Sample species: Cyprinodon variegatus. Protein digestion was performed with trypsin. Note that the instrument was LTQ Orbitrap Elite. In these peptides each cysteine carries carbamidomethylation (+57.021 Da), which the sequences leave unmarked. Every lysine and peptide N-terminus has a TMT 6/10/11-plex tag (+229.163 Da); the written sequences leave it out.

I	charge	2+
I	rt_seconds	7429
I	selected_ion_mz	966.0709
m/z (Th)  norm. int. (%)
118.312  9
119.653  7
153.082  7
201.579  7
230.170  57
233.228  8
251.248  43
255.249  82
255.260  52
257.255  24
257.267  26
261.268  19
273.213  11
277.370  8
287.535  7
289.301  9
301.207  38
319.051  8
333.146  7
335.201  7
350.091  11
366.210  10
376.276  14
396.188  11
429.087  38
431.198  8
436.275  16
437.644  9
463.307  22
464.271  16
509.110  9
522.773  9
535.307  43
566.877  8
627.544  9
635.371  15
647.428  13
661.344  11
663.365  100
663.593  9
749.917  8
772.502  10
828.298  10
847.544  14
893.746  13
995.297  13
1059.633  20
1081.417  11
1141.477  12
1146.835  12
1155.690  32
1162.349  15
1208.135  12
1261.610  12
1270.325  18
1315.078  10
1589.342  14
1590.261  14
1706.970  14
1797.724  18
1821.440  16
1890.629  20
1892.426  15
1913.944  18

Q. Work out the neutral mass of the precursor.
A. Applying (m/z − 1.00728) × 2 yields 1930.127 Da.

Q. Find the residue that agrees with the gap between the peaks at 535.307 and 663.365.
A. Gap of 128.058 observed, consistent with residue mass 128.059 for glutamine (Q).

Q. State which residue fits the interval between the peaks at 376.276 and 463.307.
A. For a gap of 87.031, the match is serine (S), with residue mass 87.032.

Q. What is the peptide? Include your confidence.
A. AYAQLPPNSLALSK
Chance of being right: 99%
Next best: none

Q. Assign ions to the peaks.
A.
mz,ion
376.28,y1
463.31,y2
647.43,y4
847.54,y6
1155.69,y9
301.21,b1
464.27,b2
535.31,b3
663.37,b4
273.21,a1
436.28,a2
635.37,a4
396.19,int(PPNS)
230.17,intact tag

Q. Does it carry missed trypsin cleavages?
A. Missed sites: 0.

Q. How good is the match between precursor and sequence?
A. Computed m/z 966.0719, giving -1.1 ppm error.

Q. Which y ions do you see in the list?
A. y1, y2, y4, y6 and y9.

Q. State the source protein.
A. Enoyl-CoA delta isomerase 2 (A0A3Q2DEZ3), residues 339 to 352.